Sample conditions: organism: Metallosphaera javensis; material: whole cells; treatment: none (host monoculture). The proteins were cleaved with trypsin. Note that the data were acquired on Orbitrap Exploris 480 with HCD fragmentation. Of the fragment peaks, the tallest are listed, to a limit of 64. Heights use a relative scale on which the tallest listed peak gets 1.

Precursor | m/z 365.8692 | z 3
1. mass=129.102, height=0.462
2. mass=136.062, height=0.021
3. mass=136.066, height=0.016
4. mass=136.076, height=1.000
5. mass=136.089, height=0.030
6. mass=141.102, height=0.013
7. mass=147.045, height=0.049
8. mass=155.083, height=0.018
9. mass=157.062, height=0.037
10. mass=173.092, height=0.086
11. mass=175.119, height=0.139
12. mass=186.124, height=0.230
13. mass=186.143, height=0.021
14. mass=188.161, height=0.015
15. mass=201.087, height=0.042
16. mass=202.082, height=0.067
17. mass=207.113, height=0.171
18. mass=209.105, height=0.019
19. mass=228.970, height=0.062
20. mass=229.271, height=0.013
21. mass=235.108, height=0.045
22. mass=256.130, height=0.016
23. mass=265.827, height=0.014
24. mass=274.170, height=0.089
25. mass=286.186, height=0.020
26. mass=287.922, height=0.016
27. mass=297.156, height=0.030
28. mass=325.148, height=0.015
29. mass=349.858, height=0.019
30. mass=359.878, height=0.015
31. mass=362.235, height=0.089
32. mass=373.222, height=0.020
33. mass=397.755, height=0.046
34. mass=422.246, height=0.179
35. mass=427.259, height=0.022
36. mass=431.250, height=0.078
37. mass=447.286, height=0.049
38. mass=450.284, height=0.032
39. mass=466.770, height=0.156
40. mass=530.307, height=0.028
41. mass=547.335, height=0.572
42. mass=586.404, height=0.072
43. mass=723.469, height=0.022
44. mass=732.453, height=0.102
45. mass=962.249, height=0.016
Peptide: YAEGKPFKR
Assignment confidence: confident
PTMs: none | Calculated mass: 1094.5873 Da | Bonds covered: 6 of 8 | Observed mass: 1094.586 Da | Order taken from the database: G4-K5, F7-K8
Assignments: y1 at 175.12, y3 at 450.28, y4 at 547.34, y4++ at 274.17, y6 at 732.45, y7++ at 431.25, y8++ at 466.77, b2 at 235.11, y2-NH3 at 286.19, y4-NH3 at 530.31, y7-H2O++ at 422.25, a2 at 207.11, int AE-CO at 173.09, int GK at 186.12, int AE at 201.09, int KPF at 373.22, imm(Y) at 136.08